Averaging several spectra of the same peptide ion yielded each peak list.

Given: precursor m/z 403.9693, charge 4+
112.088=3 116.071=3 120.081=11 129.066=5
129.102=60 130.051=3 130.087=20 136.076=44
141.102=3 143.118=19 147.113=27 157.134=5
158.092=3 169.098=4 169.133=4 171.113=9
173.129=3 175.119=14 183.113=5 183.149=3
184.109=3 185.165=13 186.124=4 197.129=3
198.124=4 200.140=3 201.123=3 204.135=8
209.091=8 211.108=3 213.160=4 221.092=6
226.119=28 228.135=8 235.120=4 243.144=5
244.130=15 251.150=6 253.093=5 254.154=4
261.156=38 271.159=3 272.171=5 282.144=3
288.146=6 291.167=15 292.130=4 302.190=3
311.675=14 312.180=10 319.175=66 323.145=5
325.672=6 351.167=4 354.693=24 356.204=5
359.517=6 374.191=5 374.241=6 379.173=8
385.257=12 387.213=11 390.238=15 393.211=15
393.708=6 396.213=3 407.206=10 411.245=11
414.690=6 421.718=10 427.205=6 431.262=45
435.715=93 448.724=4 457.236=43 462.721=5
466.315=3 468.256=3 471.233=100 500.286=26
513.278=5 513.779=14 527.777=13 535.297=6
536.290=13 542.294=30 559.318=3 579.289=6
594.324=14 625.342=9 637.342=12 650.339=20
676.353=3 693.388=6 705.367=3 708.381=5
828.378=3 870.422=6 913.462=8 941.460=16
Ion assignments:
147.113	y1 +K
261.156	y2 +N
374.241	y3 +L
431.262	y4 +G
559.318	y5 +Q
228.135	b2 +LN
513.278	b4 +ER
650.339	b5 +H
325.672	b5 2+
407.206	b6 2+ +Y
870.422	b7 +G
435.715	b7 2+
941.460	b8 +A
471.233	b8 2+
527.777	b9 2+ +L
129.102	y1-H2O
130.087	y1-NH3
243.144	y2-H2O
244.130	y2-NH3
542.294	y5-NH3
211.108	b2-NH3
427.205	b7-NH3 2+
462.721	b8-NH3 2+
200.140	a2
913.462	a8
129.066	internal GA
143.118	internal GL-CO
171.113	internal GL
221.092	internal YG
292.130	internal YGA
457.236	internal RHY
112.088	imm(R-NH3)
136.076	imm(Y)
Possible sequences:
- LNERHYGALQGLNK, 0.99
Mods: none; Elemental formula: C70H113N23O21; Monoisotopic mass: 1611.8481 Da; Explained intensity: 55%; Bonds covered: 11 of 13

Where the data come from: The sample originates from Escherichia coli. Fragmentation method: HCD.